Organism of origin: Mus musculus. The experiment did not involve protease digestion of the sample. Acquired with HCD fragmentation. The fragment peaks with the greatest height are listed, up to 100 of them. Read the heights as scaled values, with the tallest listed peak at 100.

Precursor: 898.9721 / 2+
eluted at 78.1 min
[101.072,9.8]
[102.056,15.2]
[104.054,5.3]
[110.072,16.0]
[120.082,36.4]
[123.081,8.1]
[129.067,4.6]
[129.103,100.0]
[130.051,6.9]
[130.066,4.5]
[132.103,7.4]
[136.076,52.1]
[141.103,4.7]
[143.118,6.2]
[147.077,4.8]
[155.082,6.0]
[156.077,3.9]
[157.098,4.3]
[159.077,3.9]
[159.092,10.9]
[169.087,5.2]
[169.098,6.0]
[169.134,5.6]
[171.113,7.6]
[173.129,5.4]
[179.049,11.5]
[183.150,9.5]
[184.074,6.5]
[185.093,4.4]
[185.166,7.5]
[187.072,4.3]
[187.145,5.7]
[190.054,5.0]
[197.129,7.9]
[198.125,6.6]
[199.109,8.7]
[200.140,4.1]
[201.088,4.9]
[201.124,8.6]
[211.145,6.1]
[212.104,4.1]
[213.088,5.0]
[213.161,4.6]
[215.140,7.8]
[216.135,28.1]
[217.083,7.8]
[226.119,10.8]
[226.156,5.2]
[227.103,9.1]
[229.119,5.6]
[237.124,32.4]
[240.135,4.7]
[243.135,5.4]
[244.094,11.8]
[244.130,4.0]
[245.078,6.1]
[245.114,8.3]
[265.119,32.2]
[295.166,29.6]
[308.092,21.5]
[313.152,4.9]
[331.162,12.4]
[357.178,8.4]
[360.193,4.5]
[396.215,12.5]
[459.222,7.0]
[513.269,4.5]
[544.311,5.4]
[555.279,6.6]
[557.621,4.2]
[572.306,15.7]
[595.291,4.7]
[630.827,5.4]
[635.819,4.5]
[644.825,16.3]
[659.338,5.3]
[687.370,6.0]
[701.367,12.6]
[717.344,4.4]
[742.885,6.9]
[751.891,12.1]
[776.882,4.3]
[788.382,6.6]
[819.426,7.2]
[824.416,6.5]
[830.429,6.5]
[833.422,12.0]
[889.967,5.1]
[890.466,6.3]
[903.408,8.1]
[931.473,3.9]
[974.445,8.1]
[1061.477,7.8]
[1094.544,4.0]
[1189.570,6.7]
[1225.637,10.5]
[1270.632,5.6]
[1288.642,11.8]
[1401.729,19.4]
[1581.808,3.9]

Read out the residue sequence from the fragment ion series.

The precursor at m/z 898.9721, charge 2+, has a neutral mass of 1795.930 Da.

The y ladder begins at 19.018 (water plus a proton) and is read from the C-terminus:
y1 132.103: +113.085 = L/I
y2 295.166: +163.063 = Y
y3 396.215: +101.049 = T
y? 1225.637: +829.422 = a gap (residues unknown)
y? 1581.808: +356.171 = a gap (residues unknown)
Delta mass, final y ion to intact peptide (MH+): 215.13 = maybe K + S; order not shown

Starting from a proton (1.007), the b series reads from the N-terminus:
b2 216.135: +215.128 = maybe K + S; order not shown
b3 331.162: +115.027 = D
b4 459.222: +128.060 = Q
b5 572.306: +113.084 = L/I
b6 659.338: +87.032 = S
b7 788.382: +129.044 = E
b8 903.408: +115.026 = D
b9 974.445: +71.037 = A
b10 1061.477: +87.032 = S
b11 1189.570: +128.093 = K
b12 1288.642: +99.072 = V
b13 1401.729: +113.087 = L/I
The last b ion falls 377.20 short of MH+ minus water, which corresponds to a gap (residues unknown)

These steps get as far as (215.128 Da)DQLSEDASKVLTYL, leaving the gaps open. I and L are not distinguished.

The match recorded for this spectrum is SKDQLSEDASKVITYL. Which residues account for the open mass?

Gap 215.128 -> SK (215.127)
Peptide mass: 1795.920 Da (calculated).

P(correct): 99%
Peak assignments: [(132.103, "y1"), (295.166, "y2"), (396.215, "y3"), (1225.637, "y11"), (1581.808, "y14"), (216.135, "b2"), (331.162, "b3"), (459.222, "b4"), (572.306, "b5"), (659.338, "b6"), (788.382, "b7"), (903.408, "b8"), (974.445, "b9"), (1061.477, "b10"), (1189.570, "b11"), (595.291, "b11 2+"), (1288.642, "b12"), (644.825, "b12 2+"), (1401.729, "b13"), (701.367, "b13 2+"), (751.891, "b14 2+"), (833.422, "b15 2+"), (198.125, "b2-H2O"), (199.109, "b2-NH3"), (313.152, "b3-H2O"), (555.279, "b5-NH3"), (1270.632, "b12-H2O"), (635.819, "b12-H2O 2+"), (742.885, "b14-H2O 2+"), (824.416, "b15-H2O 2+"), (544.311, "a5"), (889.967, "prec-H2O 2+"), (890.466, "prec-NH3 2+"), (357.178, "int DQL"), (101.072, "imm Q"), (102.056, "imm E"), (136.076, "imm Y")]